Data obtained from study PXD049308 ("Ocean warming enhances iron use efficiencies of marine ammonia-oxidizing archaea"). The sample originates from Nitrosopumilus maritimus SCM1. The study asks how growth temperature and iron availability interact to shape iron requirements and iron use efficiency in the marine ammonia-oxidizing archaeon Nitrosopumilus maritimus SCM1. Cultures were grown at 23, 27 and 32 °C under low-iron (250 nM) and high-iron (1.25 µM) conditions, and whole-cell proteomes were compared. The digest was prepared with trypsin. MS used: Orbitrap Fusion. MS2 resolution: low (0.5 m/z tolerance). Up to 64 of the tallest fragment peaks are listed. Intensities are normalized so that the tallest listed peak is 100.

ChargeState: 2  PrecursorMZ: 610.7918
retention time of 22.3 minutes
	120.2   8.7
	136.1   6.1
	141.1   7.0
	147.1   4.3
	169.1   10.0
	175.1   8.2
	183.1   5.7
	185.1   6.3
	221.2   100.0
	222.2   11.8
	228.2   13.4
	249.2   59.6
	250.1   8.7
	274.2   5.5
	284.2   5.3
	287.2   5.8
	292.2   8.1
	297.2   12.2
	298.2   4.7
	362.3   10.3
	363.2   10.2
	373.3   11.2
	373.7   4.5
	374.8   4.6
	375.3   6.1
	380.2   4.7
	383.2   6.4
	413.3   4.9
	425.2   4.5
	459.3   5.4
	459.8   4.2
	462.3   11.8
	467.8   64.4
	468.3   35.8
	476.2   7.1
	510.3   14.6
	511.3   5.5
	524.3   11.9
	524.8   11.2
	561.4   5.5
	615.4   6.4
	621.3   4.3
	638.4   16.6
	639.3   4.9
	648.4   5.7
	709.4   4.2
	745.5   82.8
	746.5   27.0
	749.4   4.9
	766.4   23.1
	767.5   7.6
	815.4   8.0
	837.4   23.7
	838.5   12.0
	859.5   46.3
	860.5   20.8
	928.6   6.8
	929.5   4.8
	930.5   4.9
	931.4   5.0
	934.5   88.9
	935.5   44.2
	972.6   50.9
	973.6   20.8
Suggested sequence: [Acetyl]-MLPAQQGYDR
Confidence: 99%
Mods: acetylation on the N-terminus | Formula: C52H81N15O17S | Precursor error: +2.9 ppm | Explained intensity: 33% | Backbone bonds with an ion: 8 of 9 | Taxon: Nitrosopumilus maritimus | Measured neutral mass: 1219.569 Da
Peak identities:
  175.1 y1 +R
  510.3 y4 +GYD
  638.4 y5 +Q
  766.4 y6 +Q
  837.4 y7 +A
  934.5 y8 +P
  467.8 y8++
  524.3 y9++ +L
  287.2 b2 +[Acetyl]-ML
  931.4 b8
  621.3 y5-NH3
  749.4 y6-NH3
  136.1 imm(Y)
  511.3 y4 13C
  639.3 y5 13C
  767.5 y6 13C
  838.5 y7 13C
  935.5 y8 13C